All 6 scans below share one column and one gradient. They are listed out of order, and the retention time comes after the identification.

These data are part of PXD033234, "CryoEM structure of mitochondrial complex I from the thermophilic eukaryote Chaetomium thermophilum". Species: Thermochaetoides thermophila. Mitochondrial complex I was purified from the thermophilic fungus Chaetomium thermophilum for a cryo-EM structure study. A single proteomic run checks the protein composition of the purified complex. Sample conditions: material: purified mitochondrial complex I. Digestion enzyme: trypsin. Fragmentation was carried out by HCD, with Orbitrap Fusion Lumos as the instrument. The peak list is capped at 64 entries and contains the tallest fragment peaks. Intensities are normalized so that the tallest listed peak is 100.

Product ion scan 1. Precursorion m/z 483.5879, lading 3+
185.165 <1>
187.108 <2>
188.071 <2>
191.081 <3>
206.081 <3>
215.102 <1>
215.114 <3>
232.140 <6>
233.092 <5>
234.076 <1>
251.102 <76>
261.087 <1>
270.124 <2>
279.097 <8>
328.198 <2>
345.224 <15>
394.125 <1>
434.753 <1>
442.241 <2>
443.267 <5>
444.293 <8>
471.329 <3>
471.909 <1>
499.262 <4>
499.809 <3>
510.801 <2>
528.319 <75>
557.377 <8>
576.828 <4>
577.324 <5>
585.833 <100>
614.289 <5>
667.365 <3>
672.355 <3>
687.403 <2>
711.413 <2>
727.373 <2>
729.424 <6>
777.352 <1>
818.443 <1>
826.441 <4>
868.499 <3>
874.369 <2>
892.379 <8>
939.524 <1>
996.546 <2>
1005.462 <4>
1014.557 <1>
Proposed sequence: DYDGIRGDIVIGR 0.99
Ion assignments: {"y2-NH3": 215.114, "y2": 232.140, "a2": 251.102, "b2-H2O": 261.087, "b2": 279.097, "y3-NH3": 328.198, "y3": 345.224, "b3": 394.125, "y8-NH3++": 434.753, "internal-DGIR": 442.241, "y8++": 443.267, "y4": 444.293, "y9++": 499.809, "y10++": 528.319, "y5": 557.377, "y11-H2O++": 576.828, "y11-NH3++": 577.324, "y11++": 585.833, "y12++": 667.365, "y7-H2O": 711.413, "y7": 729.424, "b7": 777.352, "y8-NH3": 868.499, "b8-H2O": 874.369, "b8": 892.379, "b9": 1005.462}
tR = 36.2 min

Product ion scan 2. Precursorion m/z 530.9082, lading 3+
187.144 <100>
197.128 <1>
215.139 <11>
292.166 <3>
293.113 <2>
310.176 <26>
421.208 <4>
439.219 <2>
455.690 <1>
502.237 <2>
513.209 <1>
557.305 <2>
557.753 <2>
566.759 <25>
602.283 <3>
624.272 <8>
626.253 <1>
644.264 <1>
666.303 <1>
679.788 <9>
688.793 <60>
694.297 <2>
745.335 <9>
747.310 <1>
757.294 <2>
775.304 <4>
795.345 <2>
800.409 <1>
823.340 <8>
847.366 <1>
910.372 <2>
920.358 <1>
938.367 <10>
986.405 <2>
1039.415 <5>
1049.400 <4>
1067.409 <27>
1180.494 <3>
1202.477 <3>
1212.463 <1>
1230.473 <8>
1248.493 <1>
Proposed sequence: TIEDERNMYEYK 0.99
Ion assignments: {"a2": 187.144, "b2-H2O": 197.128, "b2": 215.139, "y2-H2O": 292.166, "internal-YE": 293.113, "y2": 310.176, "y3-H2O": 421.208, "y3": 439.219, "y7++": 502.237, "y8-H2O++": 557.753, "y8++": 566.759, "y4": 602.283, "y9++": 624.272, "y10-H2O++": 679.788, "y10++": 688.793, "y11++": 745.335, "y6": 847.366}
tR = 27.9 min

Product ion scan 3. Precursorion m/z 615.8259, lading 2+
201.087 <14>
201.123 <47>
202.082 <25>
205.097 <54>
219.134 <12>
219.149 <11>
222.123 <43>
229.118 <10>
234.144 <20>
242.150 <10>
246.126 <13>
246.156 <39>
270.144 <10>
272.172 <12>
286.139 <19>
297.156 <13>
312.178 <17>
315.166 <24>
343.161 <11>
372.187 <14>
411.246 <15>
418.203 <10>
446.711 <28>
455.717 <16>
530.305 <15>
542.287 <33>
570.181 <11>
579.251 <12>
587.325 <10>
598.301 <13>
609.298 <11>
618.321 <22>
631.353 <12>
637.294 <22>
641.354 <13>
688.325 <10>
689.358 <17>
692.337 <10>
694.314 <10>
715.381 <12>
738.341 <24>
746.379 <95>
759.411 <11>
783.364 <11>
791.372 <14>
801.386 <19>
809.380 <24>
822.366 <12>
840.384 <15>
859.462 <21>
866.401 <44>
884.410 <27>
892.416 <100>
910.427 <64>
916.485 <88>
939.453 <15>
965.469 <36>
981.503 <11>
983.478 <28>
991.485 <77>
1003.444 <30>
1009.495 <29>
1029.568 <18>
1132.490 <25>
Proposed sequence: NSLGLGASIGDAR 0.99
Ion assignments: {"b2": 202.082, "internal-LGA": 242.150, "y2": 246.156, "internal-IGD": 286.139, "b3-H2O": 297.156, "b3": 315.166, "b4": 372.187, "y4": 418.203, "y6": 618.321, "y7": 689.358, "y8": 746.379, "y9": 859.462, "y10": 916.485, "y11": 1029.568}
tR = 34.6 min

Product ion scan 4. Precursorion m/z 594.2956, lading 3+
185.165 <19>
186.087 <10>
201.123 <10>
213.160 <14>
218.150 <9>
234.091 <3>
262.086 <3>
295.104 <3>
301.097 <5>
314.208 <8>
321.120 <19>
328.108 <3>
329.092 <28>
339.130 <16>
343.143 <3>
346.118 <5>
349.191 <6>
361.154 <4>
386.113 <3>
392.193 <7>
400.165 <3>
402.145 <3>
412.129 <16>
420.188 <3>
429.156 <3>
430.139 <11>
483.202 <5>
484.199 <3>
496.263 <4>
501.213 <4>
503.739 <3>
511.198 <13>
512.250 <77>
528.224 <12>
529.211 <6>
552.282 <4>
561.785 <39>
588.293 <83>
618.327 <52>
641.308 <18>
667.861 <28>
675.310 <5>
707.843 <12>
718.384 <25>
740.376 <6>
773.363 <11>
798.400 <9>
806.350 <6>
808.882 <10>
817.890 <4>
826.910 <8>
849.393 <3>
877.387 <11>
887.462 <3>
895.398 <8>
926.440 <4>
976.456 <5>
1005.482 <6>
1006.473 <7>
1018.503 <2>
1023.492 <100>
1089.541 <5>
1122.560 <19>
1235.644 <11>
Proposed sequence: QGC[Carbamidomethyl]TVIVPYREEMAK 0.99
Ion assignments: {"internal-VI-CO": 185.165, "b2": 186.087, "y2-NH3": 201.123, "internal-VI": 213.160, "y2": 218.150, "internal-C[Carbamidomethyl]T-CO": 234.091, "internal-C[Carbamidomethyl]T": 262.086, "internal-TVI": 314.208, "b3-H2O": 328.108, "b3-NH3": 329.092, "internal-C[Carbamidomethyl]TV-H2O": 343.143, "b3": 346.118, "y3": 349.191, "internal-C[Carbamidomethyl]TV": 361.154, "b4-H2O": 429.156, "b4-NH3": 430.139, "y8-NH3++": 503.739, "y8++": 512.250, "b5-H2O": 528.224, "b5-NH3": 529.211, "y9++": 561.785, "prec-H2O+++": 588.293, "y10++": 618.327, "b6-H2O": 641.308, "y11++": 667.861, "internal-PYREE": 675.310, "b12-H2O++": 707.843, "y12++": 718.384, "b7-H2O": 740.376, "b13-H2O++": 773.363, "y13++": 798.400, "internal-PYREEM": 806.350, "b14-H2O++": 808.882, "b14++": 817.890, "y14++": 826.910, "y7": 926.440, "y8-H2O": 1005.482, "y8-NH3": 1006.473, "b9": 1018.503, "y8": 1023.492, "y9": 1122.560, "y10": 1235.644}
tR = 31.9 min

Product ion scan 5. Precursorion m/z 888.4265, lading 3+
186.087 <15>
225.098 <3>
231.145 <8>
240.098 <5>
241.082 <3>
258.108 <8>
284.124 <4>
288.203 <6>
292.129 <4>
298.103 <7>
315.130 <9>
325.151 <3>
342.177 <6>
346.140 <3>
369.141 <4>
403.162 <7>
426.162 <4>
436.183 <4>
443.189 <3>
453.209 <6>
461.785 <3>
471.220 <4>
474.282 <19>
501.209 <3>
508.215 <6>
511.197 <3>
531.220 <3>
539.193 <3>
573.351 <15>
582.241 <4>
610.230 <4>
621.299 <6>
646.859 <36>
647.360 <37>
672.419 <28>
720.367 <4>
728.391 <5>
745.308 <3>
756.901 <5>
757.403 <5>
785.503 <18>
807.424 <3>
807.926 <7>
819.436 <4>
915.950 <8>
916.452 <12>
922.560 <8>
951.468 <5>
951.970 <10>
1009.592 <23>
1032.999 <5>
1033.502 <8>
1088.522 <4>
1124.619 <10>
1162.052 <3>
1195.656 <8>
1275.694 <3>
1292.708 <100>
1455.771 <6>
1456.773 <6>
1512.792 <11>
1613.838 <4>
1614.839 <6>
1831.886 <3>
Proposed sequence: GVGQEQYAGC[Carbamidomethyl]TGYPADSHIVVWLR 0.99
Ion assignments: {"internal-GQ": 186.087, "internal-SH": 225.098, "internal-QE-H2O": 240.098, "internal-QE": 258.108, "internal-PAD": 284.124, "y2": 288.203, "internal-QY": 292.129, "internal-GQE": 315.130, "b4-NH3": 325.151, "b4": 342.177, "internal-GQEQ": 443.189, "b5-H2O": 453.209, "y7++": 461.785, "b5": 471.220, "y3": 474.282, "internal-PADSH": 508.215, "y4": 573.351, "internal-PADSHI": 621.299, "y11++": 646.859, "y11++ isotope": 647.360, "y5": 672.419, "y12++": 728.391, "b7-NH3": 745.308, "y13++": 756.901, "y13++ isotope": 757.403, "y6": 785.503, "y14++": 807.424, "y16++": 915.950, "y16++ isotope": 916.452, "y7": 922.560, "y17++": 951.468, "y17++ isotope": 951.970, "y8": 1009.592, "y18++": 1032.999, "y18++ isotope": 1033.502, "y19-NH3++": 1088.522, "y9": 1124.619, "y10": 1195.656, "y11-NH3": 1275.694, "y11": 1292.708, "y12": 1455.771, "y12 isotope": 1456.773, "y13": 1512.792, "y14": 1613.838, "y14 isotope": 1614.839}
tR = 41.6 min

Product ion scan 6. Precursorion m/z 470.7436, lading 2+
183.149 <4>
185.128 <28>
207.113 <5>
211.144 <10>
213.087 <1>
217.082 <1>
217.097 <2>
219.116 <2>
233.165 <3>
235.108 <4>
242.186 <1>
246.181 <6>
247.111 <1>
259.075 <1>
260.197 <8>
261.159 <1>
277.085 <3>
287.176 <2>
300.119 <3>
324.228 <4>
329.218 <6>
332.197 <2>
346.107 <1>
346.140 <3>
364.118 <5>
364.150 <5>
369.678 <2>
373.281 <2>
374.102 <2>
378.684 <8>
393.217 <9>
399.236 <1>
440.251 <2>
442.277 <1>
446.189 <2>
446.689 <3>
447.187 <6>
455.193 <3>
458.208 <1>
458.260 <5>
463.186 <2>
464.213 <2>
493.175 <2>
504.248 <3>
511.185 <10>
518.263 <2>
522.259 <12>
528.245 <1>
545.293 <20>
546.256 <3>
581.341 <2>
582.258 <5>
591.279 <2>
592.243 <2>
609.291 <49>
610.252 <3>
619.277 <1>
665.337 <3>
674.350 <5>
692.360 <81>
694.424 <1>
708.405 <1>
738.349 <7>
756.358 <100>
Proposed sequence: AIFSEM[Oxidation]VK 0.99
Ion assignments: {"b2": 185.128, "internal-FS-CO": 207.113, "internal-SE": 217.082, "internal-FS-H2O": 217.097, "internal-M[Oxidation]V-CO": 219.116, "internal-IF-CO": 233.165, "internal-FS": 235.108, "y2": 246.181, "internal-M[Oxidation]V": 247.111, "internal-EM[Oxidation]-H2O": 259.075, "internal-IF": 261.159, "internal-EM[Oxidation]": 277.085, "y3-CH4SO": 329.218, "b3": 332.197, "internal-SEM[Oxidation]-H2O": 346.107, "internal-FSE-H2O": 346.140, "internal-SEM[Oxidation]": 364.118, "internal-FSE": 364.150, "y6-H2O++": 369.678, "y6++": 378.684, "y3": 393.217, "y4-CH4SO": 458.260, "internal-SEM[Oxidation]V": 463.186, "y4-H2O": 504.248, "internal-FSEM[Oxidation]": 511.185, "y4": 522.259, "y5-CH4SO": 545.293, "y5-H2O": 591.279, "y5": 609.291, "y6-CH4SO": 692.360, "y6-H2O": 738.349, "y6": 756.358}
tR = 30.8 min